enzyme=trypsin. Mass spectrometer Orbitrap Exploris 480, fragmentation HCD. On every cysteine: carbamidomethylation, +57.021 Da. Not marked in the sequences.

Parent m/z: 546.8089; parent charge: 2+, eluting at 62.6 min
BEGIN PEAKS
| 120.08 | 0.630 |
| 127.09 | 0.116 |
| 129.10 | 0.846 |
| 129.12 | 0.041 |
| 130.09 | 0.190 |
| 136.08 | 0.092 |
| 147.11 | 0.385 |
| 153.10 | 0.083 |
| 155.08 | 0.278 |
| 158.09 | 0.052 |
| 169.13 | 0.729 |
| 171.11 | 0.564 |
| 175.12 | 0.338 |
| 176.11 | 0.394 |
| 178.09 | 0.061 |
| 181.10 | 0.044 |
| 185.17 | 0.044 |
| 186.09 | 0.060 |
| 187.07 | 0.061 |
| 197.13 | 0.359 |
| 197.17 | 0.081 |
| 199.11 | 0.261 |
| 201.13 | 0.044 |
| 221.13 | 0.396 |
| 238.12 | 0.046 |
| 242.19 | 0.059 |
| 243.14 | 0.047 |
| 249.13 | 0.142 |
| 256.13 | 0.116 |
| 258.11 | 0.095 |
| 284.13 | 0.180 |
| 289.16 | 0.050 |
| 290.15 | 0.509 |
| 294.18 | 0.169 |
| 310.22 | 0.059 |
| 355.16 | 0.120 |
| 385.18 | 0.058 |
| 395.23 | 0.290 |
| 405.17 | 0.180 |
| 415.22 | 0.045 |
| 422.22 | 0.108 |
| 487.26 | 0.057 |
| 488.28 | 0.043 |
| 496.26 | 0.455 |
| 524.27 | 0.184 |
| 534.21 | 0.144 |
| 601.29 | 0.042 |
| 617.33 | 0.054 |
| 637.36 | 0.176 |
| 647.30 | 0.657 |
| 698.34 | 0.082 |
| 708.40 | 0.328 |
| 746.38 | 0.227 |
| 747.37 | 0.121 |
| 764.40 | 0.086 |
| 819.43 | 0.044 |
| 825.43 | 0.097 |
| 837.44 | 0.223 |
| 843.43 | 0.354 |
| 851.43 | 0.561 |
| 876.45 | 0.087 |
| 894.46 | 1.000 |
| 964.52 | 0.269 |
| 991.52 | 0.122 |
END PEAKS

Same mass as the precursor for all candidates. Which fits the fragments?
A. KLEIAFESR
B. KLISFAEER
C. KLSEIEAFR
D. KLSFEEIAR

Choose D, KLSFEEIAR. Matching the b and y ions to the spectrum gives 4 for A, 5 for B, 5 for C and 7 for D.

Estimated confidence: very high, 99%
Annotation: Imm-F (120.08), Imm-R (129.12), y1-NH3+ (158.09), y1+ (175.12), b2+ (242.19), y4+ (488.28), y5+ (617.33), y6-NH3+ (747.37), y6+ (764.40), y7+ (851.43), y8+ (964.52)
Another precursor seems to contribute: TPGEALETFK [z=2] - y1+ (147.11), b2+ (199.11), b3+ (256.13), y2+ (294.18), b4+ (385.18), y3+ (395.23), y4+ (524.27), y5+ (637.36), b7+ (698.34), y6+ (708.40), y7+ (837.44), y8+ (894.46), y9+ (991.52)